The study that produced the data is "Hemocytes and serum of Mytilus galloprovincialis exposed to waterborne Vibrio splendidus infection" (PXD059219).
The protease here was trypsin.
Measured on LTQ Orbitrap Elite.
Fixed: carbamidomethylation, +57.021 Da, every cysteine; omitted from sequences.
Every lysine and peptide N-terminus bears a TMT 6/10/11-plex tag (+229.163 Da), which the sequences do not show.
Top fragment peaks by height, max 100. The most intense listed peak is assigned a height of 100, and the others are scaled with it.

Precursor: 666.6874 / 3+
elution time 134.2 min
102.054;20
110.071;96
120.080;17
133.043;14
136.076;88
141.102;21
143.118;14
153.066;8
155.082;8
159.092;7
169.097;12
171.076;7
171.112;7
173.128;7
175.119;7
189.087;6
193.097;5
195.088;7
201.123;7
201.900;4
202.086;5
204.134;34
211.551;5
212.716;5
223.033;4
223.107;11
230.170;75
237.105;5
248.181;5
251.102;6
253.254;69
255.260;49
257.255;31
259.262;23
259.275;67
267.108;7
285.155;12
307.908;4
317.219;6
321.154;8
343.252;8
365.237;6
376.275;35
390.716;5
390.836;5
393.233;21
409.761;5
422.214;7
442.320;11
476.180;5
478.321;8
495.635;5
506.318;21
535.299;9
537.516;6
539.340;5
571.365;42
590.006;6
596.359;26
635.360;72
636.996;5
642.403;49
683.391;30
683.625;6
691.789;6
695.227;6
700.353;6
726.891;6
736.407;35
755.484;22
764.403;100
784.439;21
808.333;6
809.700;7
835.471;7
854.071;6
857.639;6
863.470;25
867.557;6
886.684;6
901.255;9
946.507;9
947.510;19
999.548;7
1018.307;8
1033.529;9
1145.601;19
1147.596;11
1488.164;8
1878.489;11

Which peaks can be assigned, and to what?
imm(E) at 102.05; imm(Y) at 136.08; intact tag at 230.17; a1 at 365.24; y1 at 376.28; b1 at 393.23; a2 at 478.32; b2 at 506.32; y2 at 539.34; y3 at 596.36; b3 at 635.36; y4 at 683.39; a4 at 736.41; b4 at 764.40; y5 at 784.44; a5 at 835.47; b5 at 863.47; b6-H2O at 946.51; y6 at 947.51; b7-H2O at 1033.53

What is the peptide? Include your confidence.
YIEEVTSYTSGYK
How sure: firm

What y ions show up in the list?
y1, y2, y3, y4, y5 and y6.

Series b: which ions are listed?
b1, b2, b3, b4 and b5.